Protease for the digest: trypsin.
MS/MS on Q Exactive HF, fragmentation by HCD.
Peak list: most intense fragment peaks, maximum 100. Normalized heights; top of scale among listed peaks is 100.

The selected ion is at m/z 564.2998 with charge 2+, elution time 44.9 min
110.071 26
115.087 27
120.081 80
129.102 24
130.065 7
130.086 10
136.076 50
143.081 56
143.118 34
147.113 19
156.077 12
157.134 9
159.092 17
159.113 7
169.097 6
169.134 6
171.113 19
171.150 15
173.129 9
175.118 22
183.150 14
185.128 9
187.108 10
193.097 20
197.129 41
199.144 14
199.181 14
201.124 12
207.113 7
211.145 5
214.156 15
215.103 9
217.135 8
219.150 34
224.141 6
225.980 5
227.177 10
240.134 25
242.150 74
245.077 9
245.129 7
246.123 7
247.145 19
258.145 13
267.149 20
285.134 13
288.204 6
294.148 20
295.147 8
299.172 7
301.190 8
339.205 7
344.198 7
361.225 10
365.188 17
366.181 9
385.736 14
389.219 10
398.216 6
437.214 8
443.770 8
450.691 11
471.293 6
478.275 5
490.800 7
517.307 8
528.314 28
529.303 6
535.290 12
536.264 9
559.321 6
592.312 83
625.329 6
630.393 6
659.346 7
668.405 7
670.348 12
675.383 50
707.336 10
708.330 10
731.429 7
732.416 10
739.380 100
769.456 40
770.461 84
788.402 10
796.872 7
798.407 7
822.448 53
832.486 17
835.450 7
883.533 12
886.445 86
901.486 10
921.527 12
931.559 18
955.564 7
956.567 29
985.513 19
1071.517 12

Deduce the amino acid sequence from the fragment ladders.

The precursor appears at m/z 564.2998 with charge 2+; its neutral mass is 1126.585 Da.

y series, reading in from the C-terminus, initial value water plus a proton (19.018):
y1 147.113: +128.095 = K
y2 294.148: +147.035 = M(+15.99)
y3 365.188: +71.040 = A
y5 535.290: +170.102 = possibly A + V, or G + L/I (order not shown)
y6 592.312: +57.022 = G
y7 739.380: +147.068 = F
y8 886.445: +147.065 = F
y9 985.513: +99.068 = V
Intact peptide (MH+) less the final y ion: 142.08 = a mass that would fit A + A

b series, read from the N-terminus, starting from a proton (1.007):
b2 143.081: +142.074 = a mass that would fit A + A
b3 242.150: +99.069 = V
b4 389.219: +147.069 = F

What the steps support is [142.074]VFFG[170.102]AM(ox)K; they leave the rest open.

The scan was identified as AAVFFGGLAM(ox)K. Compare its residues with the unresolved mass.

142.074 = AA (calculated 142.074)
170.102 = GL (calculated 170.106)
Its calculated mass is 1126.585 Da, and the precursor gives 1126.585.

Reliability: 99%
Assignments: y1 = 147.113, y2 = 294.148, y3 = 365.188, y5 = 535.290, y6 = 592.312, y7 = 739.380, y8 = 886.445, y9 = 985.513, b2 = 143.081, b3 = 242.150, b4 = 389.219, y1-H2O = 129.102, y1-NH3 = 130.086, y5-CH4SO = 471.293, y6-CH4SO = 528.314, y7-CH4SO = 675.383, y8-CH4SO = 822.448, b3-H2O = 224.141, a2 = 115.087, a3 = 214.156, a4 = 361.225, int. GGLA = 299.172, imm. F = 120.081